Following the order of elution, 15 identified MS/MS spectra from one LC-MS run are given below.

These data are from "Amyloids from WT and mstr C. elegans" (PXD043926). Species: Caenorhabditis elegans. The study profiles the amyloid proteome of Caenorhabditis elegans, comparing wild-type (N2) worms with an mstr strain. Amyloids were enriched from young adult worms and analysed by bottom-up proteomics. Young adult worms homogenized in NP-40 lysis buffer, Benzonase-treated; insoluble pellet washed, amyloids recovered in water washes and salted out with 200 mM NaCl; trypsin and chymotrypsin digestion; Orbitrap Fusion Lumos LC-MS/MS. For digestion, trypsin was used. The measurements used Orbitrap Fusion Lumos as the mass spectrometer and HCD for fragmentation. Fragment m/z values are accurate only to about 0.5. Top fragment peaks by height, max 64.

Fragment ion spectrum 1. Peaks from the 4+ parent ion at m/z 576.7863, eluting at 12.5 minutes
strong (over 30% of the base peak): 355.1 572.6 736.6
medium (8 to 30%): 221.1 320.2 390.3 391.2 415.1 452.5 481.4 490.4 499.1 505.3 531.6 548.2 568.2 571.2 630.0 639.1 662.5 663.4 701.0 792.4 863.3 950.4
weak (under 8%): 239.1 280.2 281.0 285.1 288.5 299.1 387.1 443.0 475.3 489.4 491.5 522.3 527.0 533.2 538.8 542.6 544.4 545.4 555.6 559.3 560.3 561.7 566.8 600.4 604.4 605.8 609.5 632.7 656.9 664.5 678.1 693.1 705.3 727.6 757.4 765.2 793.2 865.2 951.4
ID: [Gln->pyro-Glu]-QAHAVNTKAGKQHSAESWGTGR (confidence 0.99)
PTMs: cyclisation to pyroglutamate on the N-terminus; Matched intensity: 44%; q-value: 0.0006; Protein: Large ribosomal subunit protein uL4 (rpl-4, O02056); Location: 49-70; Precursor neutral mass: 2303.116 Da
Annotation: b3 (320.2), y4 (390.3), b10^2 or b14^3 (481.4), b5 (490.4), b15^3 (505.3), b16^3 (548.2), y5-17 (559.3), p-18^4 (572.6), b6 (604.4), b12^2 (609.5), b18^3 or y18^3 (639.1), y19^3 (662.5), y6 (663.4), y6 iso1 (664.5), y13^2 (701.0), b7 (705.3), y14^2 (736.6), y7 (792.4), y7 iso1 (793.2), y8 (863.3), y9 (950.4), y9 iso1 (951.4)

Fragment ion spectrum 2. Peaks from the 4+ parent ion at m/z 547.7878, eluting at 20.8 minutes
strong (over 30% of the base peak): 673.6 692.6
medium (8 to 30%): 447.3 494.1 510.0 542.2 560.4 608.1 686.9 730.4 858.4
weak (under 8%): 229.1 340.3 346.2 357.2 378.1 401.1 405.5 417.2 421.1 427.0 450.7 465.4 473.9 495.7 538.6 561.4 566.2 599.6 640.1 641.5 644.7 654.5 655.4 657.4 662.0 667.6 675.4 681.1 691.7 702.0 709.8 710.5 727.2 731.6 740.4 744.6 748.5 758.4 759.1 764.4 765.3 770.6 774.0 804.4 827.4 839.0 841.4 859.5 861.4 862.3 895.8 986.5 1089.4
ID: IGGGNDKQGFPMKQGILTNGR (confidence 0.99)
PTMs: none; Matched intensity: 59%; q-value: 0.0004; Protein: Small ribosomal subunit protein eS6 (rps-6, Q9NEN6); Location: 52-72; Precursor neutral mass: 2187.122 Da
Annotation: y3 (346.2), y4 (447.3), y9^2 (494.1), y5-18 (542.2), y5 (560.4), y5 iso1 (561.4), y11^2 (608.1), y6 or y19^3 (673.6), y20^3 (692.6), y7 (730.4), y7 iso1 (731.6), b15^2 (758.4), y14^2 (774.0), b9 (827.4), y8 (858.4), y8 iso1 (859.5), y9 (986.5)

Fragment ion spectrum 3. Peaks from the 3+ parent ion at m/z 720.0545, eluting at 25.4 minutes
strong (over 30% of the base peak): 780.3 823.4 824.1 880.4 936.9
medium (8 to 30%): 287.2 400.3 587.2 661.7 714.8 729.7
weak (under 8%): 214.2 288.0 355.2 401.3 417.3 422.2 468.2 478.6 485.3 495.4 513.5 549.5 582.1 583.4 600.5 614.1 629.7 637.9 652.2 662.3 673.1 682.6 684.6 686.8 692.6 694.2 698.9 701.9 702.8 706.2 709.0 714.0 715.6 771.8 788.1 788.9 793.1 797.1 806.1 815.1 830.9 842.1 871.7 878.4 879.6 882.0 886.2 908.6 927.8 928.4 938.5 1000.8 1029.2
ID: TGQLLSTAVDNKLREDLER (confidence 0.99)
PTMs: none; Matched intensity: 66%; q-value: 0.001; Protein: Small ribosomal subunit protein uS13 (rps-18, O18240); Location: 95-113; Precursor neutral mass: 2157.142 Da
Annotation: b3 (287.2), b4 (400.3), b4 iso1 (401.3), y3 (417.3), b5-18 (495.4), b5 (513.5), b6-17 (583.4), y9^2 or y15^3 (587.2), b6 (600.5), y5 or y17-18^3 (661.7), y11^2 (694.2), y12^2 (729.7), y13^2 (780.3), y14^2 (823.4), y15^2 (880.4), y16^2 (936.9), y17^2 (1000.8), y18^2 (1029.2)

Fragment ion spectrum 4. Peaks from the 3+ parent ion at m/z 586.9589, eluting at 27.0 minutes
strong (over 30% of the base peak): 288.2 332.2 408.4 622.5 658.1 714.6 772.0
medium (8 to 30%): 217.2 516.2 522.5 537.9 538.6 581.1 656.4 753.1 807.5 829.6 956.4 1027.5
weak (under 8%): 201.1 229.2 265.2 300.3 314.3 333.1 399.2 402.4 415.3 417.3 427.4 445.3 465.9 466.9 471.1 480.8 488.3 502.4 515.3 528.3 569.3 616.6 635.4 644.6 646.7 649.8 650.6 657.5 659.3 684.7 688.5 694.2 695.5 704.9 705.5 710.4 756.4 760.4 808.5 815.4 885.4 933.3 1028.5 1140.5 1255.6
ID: TDDLAAELDGAQRDLR (confidence 0.99)
PTMs: none; Matched intensity: 65%; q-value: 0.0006; Protein: Myosin-4 (unc-54, P02566); Location: 1469-1484; Precursor neutral mass: 1757.855 Da
Annotation: b2 (217.2), y2 (288.2), b3 (332.2), y7^2 (408.4), a4 (417.3), b4 (445.3), y8^2 (465.9), a5 (488.3), b5 (516.2), y9^2 (522.5), b6-18 (569.3), p-18^3 (581.1), y11^2 (622.5), y12^2 (658.1), y13^2 (714.6), y14^2 (772.0), y15^2 or b8 (829.6)

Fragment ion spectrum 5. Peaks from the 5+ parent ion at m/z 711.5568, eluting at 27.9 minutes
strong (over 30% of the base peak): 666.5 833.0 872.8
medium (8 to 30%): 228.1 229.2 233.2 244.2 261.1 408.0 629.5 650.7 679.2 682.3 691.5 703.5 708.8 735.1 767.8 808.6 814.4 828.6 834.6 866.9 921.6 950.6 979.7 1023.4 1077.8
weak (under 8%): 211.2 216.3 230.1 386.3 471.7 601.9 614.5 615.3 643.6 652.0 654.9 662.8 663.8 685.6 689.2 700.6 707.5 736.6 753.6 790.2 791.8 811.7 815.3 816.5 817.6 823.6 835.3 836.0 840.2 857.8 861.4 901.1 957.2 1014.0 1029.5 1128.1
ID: INPYMSSPC[Carbamidomethyl]HIEVILAEKEDVVSKPTDDAAPK (confidence 0.99)
PTMs: carbamidomethylation on C9; Matched intensity: 14%; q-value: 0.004; Protein: Large ribosomal subunit protein uL22 (rpl-17, Q9BL19); Location: 138-169; Precursor neutral mass: 3552.748 Da
Annotation: b2-17 (211.2), b2 (228.1), y2 (244.2), y4 (386.3), y8^2 (408.0), y9^2 (471.7), y12^2 (614.5), b11^2 (650.7), y14^2 (736.6), y8 (814.4), y8 iso1 (815.3), y18^2 (957.2), y10 (1029.5)

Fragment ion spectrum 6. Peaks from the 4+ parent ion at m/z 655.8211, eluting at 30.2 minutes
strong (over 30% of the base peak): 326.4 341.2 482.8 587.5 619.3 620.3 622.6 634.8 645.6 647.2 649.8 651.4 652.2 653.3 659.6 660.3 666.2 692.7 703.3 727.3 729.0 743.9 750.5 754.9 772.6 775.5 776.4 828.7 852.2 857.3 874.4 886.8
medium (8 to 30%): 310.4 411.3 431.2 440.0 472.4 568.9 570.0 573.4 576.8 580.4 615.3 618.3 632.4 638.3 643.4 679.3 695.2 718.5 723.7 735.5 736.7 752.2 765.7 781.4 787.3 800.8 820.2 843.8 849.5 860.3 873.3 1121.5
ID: [Acetyl]-SKHNAVGIDLGTTYSC[Carbamidomethyl]VGVFMHGK (confidence 0.98)
PTMs: acetylation on the N-terminus and carbamidomethylation on C16; Matched intensity: 37%; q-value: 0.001; Protein: Heat shock protein hsp-1 (hsp-1, P09446); Location: 2-25; Precursor neutral mass: 2619.255 Da
Annotation: y5^2 (310.4), y3 (341.2), y4 (472.4), b9^2 (482.8), b5 (580.4), b12^2 (618.3), y5 (619.3), p-18^4 (651.4), b6 (679.3), y6 (718.5), y13^2 (743.9), b14^2 (750.5), y14^2 (772.6), y7 (775.5), y7 iso1 (776.4), y15^2 (828.7), b8 (849.5), y8 (874.4), y16^2 (886.8), y10 (1121.5)

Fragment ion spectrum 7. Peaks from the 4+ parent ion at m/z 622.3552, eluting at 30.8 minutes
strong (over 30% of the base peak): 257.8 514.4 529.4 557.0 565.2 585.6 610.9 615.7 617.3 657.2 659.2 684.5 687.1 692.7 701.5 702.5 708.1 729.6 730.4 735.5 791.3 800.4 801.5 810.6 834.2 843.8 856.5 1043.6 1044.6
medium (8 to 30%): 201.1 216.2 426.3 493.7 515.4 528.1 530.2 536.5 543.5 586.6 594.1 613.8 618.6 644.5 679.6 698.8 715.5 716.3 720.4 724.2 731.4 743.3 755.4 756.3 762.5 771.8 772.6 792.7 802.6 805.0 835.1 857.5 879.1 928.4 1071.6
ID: KFLIDLASGGTAAAVSKTAVAPIER (confidence 0.99)
PTMs: none; Matched intensity: 41%; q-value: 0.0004; Precursor neutral mass: 2485.392 Da
Annotation: y4^2 (257.8), y4 (514.4), y4 iso1 (515.4), y10^2 (536.5), b5 (617.3), y13^2 (657.2), b14^2 (659.2), y6 (684.5), y14^2 (692.7), b6 (730.4), b6 iso1 (731.4), y7 (755.4), y7 iso1 (756.3), y16-18^2 (762.5), y16^2 or b24^3 (771.8), y17^2 (800.4), y18^2 (843.8), y8 (856.5), y19^2 (879.1), y10 (1071.6)

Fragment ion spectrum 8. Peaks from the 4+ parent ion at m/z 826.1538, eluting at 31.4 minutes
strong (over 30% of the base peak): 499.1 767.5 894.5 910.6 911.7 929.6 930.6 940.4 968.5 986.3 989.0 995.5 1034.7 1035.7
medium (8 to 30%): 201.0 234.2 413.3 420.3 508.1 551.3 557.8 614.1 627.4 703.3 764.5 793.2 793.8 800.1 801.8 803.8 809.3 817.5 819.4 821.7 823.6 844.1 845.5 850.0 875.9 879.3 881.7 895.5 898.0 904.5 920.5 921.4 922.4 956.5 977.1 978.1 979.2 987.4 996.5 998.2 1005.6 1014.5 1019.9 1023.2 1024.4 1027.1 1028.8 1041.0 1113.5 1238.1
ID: SLPSVETLGC[Carbamidomethyl]TSVIC[Carbamidomethyl]SDKTGTLTTNQMSVSK (confidence 0.90)
PTMs: carbamidomethylation on C10 and carbamidomethylation on C15; Matched intensity: 30%; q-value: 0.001; Protein: Calcium-transporting ATPase (sca-1, G5EEK8); Location: 337-367; Precursor neutral mass: 3300.586 Da
Annotation: b2 (201.0), y2 (234.2), y4 (420.3), y5 (551.3), p-18^4 (821.7), y8 (894.5), y17^2 (929.6), y26^3 (940.4), y18^2 (986.3), y9 (995.5), y9 iso1 (996.5), y29^3 (1034.7), y23^2 (1238.1)

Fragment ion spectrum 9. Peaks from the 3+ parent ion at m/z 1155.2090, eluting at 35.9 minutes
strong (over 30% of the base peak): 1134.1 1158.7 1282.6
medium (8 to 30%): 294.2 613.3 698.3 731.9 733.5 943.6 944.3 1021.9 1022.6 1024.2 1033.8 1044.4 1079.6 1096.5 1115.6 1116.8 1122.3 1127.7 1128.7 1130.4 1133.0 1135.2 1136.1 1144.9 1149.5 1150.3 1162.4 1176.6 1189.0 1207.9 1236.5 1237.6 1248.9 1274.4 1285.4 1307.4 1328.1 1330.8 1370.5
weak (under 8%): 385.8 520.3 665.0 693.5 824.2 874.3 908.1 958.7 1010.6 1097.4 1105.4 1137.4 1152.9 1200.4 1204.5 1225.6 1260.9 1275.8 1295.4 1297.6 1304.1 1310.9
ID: FRC[Carbamidomethyl]PEALFQPSFLGMESAGIHETSYNSIM[Oxidation]K (confidence 0.90)
PTMs: carbamidomethylation on C3 and oxidation on M29; Matched intensity: 7%; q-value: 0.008; Precursor neutral mass: 3462.605 Da
Annotation: y2 (294.2), y10^2 (613.3), y12^2 (698.3), b7 (874.3), b21^2 (1189.0), y10 (1225.6)

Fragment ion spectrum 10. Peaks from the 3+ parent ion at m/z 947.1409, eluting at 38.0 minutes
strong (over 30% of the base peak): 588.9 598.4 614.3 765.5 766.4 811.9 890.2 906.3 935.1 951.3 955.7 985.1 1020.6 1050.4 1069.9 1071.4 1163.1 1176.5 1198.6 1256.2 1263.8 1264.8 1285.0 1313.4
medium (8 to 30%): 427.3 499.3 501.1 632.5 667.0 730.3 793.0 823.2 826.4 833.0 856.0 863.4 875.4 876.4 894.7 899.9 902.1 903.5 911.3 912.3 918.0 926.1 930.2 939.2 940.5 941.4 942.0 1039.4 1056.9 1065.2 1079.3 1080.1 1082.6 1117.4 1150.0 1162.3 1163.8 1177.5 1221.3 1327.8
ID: ASNGDAWVEAQGKVYSPSQVGAFVLMK (confidence 0.90)
PTMs: none; Matched intensity: 28%; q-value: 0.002; Protein: Heat shock protein hsp-6 (hsp-6, P11141); Location: 125-151; Precursor neutral mass: 2838.401 Da
Annotation: y11^2 (588.9), y12^2 (632.5), y7 (765.5), y16^2 (856.0), y25^3 (894.7), p-18^3 (941.4), y18^2 (955.7), y20^2 (1069.9), y21^2 (1163.1), y11 (1176.5), y11 iso1 (1177.5), y12 (1263.8), y12 iso1 (1264.8)

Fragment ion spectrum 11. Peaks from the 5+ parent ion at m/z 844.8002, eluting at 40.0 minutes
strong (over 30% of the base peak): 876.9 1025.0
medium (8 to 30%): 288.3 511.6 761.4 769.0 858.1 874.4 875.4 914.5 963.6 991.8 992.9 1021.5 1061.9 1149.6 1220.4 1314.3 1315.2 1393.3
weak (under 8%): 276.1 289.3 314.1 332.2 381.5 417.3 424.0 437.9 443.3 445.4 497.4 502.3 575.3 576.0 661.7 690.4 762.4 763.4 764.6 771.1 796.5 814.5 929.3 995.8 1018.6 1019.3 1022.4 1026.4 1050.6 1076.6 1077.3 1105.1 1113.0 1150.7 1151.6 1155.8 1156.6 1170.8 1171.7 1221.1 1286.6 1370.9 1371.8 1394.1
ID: FRC[Carbamidomethyl]PEALFQPSFLGMESAGIHETSYNSIMKC[Carbamidomethyl]DIDIR (confidence 0.90)
PTMs: carbamidomethylation on C3 and carbamidomethylation on C31; Matched intensity: 45%; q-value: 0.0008; Precursor neutral mass: 4218.965 Da
Annotation: a2 (276.1), y2 (288.3), b7^2 (437.9), b8^2 (511.6), b9^2 (575.3), b5 (690.4), b6 (761.4), b6 iso1 (762.4), b7 (874.4), b7 iso1 (875.4), y23^3 (876.9), y24^3 (914.5), y25^3 (963.6), y16^2 (991.8), b8 (1021.5), b8 iso1 (1022.4), y8 (1050.6), y18^2 (1076.6), b9 (1149.6), b9 iso1 (1150.7), y21^2 (1220.4), y23^2 (1314.3)

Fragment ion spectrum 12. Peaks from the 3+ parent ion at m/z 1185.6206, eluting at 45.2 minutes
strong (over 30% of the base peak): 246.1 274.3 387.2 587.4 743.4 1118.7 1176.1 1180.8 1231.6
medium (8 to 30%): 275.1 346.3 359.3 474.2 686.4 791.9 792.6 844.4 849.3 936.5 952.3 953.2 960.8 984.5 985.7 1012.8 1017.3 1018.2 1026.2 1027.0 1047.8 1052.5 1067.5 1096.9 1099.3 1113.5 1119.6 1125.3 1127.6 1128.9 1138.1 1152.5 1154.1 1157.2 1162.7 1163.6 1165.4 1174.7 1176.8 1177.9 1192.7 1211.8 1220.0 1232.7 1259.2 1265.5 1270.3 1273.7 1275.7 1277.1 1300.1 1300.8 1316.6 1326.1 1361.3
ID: C[Carbamidomethyl]IIPNEKKQSGMIDAALVLNQLTC[Carbamidomethyl]NGVLEGIR (confidence 0.90)
PTMs: carbamidomethylation on C1 and carbamidomethylation on C24; Matched intensity: 37%; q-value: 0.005; Precursor neutral mass: 3553.840 Da
Annotation: a2 (246.1), b2 (274.3), a3 (359.3), b3 (387.2), y4 (474.2), y5 (587.4), y6 (686.4), y7 (743.4), y9 (1017.3), y9 iso1 (1018.2), y10 (1118.7), y10 iso1 (1119.6), b21^2 (1162.7), y11 (1231.6), y11 iso1 (1232.7)

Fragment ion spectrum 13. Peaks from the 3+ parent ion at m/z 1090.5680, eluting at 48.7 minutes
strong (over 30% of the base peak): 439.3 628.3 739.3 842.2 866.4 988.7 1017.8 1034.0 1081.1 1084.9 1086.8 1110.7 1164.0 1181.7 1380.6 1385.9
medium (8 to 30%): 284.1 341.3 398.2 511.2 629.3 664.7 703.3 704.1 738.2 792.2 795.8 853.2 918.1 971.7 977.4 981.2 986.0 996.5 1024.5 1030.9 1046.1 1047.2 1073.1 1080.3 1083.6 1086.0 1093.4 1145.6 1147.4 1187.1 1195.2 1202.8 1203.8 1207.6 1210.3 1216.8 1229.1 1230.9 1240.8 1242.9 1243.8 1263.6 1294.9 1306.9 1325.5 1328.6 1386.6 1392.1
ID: AVIGGIFKAELNNFLMKELAEDGYSGVEVR (confidence 0.99)
PTMs: none; Matched intensity: 36%; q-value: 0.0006; Protein: Small ribosomal subunit protein uS3 (rps-3, P48152); Location: 13-42; Precursor neutral mass: 3268.682 Da
Annotation: b3 (284.1), b4 (341.3), b5 (398.2), b6 (511.2), b13^2 (664.7), b14^2 (738.2), y15^2 (842.2), y8 (866.4), y26^3 (977.4), b18^2 (988.7), y27^3 (996.5), y28^3 (1034.0), p-18^3 (1084.9), y10 (1110.7), b21^2 (1145.6), y11 (1181.7), b22^2 (1202.8), y22^2 (1242.9), y12 (1294.9), y23^2 (1306.9), y24^2 (1380.6)

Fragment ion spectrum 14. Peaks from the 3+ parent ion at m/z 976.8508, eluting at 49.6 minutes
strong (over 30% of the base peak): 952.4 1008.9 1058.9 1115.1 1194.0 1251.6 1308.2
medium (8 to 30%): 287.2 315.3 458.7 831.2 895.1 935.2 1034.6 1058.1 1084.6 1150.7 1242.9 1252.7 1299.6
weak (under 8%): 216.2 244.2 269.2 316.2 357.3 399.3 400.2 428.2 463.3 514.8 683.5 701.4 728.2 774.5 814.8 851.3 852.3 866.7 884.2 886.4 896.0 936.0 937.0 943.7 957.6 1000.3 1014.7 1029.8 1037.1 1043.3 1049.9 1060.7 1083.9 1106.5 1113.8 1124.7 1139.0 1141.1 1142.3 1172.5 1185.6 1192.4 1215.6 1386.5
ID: ASGVIDSALVLNQLTC[Carbamidomethyl]NGVLEGIRIC[Carbamidomethyl]R (confidence 0.90)
PTMs: carbamidomethylation on C16 and carbamidomethylation on C26; Matched intensity: 47%; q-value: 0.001; Protein: Myosin-3 (myo-3, P12844); Location: 692-718; Precursor neutral mass: 2927.531 Da
Annotation: b3 (216.2), a4 (287.2), b4 (315.3), b5 (428.2), b8 (701.4), y14^2 (831.2), y15^2 (895.1), y16^2 (952.4), y17^2 (1008.9), y18^2 (1058.1), y19^2 (1115.1), y10 (1172.5), y21^2 (1194.0), y22^2 (1251.6)

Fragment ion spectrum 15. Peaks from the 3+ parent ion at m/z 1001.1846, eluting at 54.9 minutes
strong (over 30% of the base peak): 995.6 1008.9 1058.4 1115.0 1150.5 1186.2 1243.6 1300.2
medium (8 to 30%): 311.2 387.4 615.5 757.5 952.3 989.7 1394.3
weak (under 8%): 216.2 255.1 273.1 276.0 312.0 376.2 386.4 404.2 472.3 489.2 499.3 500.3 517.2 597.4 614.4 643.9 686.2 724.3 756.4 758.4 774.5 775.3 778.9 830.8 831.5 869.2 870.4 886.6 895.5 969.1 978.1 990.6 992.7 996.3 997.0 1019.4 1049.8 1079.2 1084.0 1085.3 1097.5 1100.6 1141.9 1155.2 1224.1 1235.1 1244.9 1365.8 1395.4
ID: QSGMIDAALVLNQLTC[Carbamidomethyl]NGVLEGIRIC[Carbamidomethyl]R (confidence 0.99)
PTMs: carbamidomethylation on C16 and carbamidomethylation on C26; Matched intensity: 60%; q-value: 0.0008; Precursor neutral mass: 3000.532 Da
Annotation: b2 (216.2), b3 (273.1), b4 (404.2), b5-17 (500.3), b5 (517.2), b6-18 (614.4), y11^2 (643.9), y6-17 (757.5), y6-17 iso1 (758.4), b9-17 (870.4), y16^2 (952.3), p-18^3 (995.6), y17^2 (1008.9), y18^2 (1058.4), y19^2 or b21^2 (1115.0), y20^2 (1150.5), y22^2 (1243.6)